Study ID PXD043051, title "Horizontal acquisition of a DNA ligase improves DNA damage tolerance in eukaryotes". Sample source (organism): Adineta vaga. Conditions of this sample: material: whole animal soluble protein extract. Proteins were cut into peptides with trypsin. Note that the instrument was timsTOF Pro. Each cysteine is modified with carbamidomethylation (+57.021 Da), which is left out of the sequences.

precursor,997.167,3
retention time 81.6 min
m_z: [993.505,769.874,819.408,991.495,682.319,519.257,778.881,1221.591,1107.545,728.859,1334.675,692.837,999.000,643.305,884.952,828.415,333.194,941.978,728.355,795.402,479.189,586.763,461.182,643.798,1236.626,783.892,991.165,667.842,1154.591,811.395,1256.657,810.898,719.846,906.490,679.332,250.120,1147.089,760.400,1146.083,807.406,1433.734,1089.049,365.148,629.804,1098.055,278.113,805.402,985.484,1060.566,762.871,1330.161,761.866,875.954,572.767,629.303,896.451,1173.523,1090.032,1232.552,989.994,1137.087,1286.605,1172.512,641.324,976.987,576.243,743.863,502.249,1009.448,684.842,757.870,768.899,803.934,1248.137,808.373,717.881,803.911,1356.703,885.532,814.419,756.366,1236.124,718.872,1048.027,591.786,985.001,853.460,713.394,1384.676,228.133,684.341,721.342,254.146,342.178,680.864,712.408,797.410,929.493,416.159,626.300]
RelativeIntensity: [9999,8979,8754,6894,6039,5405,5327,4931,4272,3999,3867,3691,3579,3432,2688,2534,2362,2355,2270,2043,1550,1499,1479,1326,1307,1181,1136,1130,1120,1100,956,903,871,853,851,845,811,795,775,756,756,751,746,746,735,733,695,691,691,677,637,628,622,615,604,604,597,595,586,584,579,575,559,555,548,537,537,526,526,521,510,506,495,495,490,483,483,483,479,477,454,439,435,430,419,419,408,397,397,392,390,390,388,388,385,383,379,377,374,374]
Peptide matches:
* NYSNPPAHGAYIVSTVLNNPTLFGEWK	high, 90%
Chemical formula: C138H201N35O40
Calculated monoisotopic mass: 2988.4770 Da
Precursor neutral mass: 2988.479 Da
Assigned peaks: 250.120 = a2, 278.113 = b2, 333.194 = y2, 342.178 = int. LNN, 365.148 = b3, 461.182 = b4-H2O, 479.189 = b4, 519.257 = y4, 576.243 = b5, 586.763 = b11++, 643.305 = b12++, 692.837 = b13++, 991.165 = precursor-H2O+++, 991.495 = precursor-NH3+++, 1009.448 = b10, 1172.512 = b11, 1173.523 = b11 isotope, 1236.124 = b23++, 1356.703 = y25++, 1384.676 = b13